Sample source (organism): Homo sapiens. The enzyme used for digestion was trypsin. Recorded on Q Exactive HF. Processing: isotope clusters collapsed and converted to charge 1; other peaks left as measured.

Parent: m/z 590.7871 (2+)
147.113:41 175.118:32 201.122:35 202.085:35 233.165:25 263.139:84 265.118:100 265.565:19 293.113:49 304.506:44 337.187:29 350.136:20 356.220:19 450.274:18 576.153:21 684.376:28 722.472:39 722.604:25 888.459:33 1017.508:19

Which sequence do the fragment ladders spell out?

The uncharged mass of the precursor at m/z 590.7871 (2+) is 1179.560 Da.

y ions, from the C-terminus, starting at water plus a proton (19.018):
y1 147.113: +128.095 = K
y2 337.187: +190.074 = W(+3.99)
y3 450.274: +113.087 = L/I
y5 684.376: +234.102 = a gap that may be A + Y, or F + S, or H + P (this step gives no order)
y7 888.459: +204.083 = a gap that may be F + G (this step gives no order)
y8 1017.508: +129.049 = E
Beyond the last y ion, up to the whole peptide (MH+): 163.06 = Y

We read the b series from the N-terminus, starting from a proton (1.007):
b2 293.113: +292.106 = a gap that may be E + Y (this step gives no order)
b3 350.136: +57.023 = G

b 350.136 plus y 684.376 differs from the neutral mass plus two protons by 147.06 = F

From these steps alone: YEGF<gap 234.102>LW[Trp->Kynurenin]K. Each L may be isoleucine.

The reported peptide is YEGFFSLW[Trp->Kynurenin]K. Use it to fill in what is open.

234.102 = FS (calculated 234.100)
Whole peptide: calculated 1179.560 Da, measured 1179.560.

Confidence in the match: 0.90
Assigned peaks: 147.113 -> y1, 265.118 -> a2, 293.113 -> b2, 337.187 -> y2, 350.136 -> b3, 450.274 -> y3, 684.376 -> y5, 888.459 -> y7, 1017.508 -> y8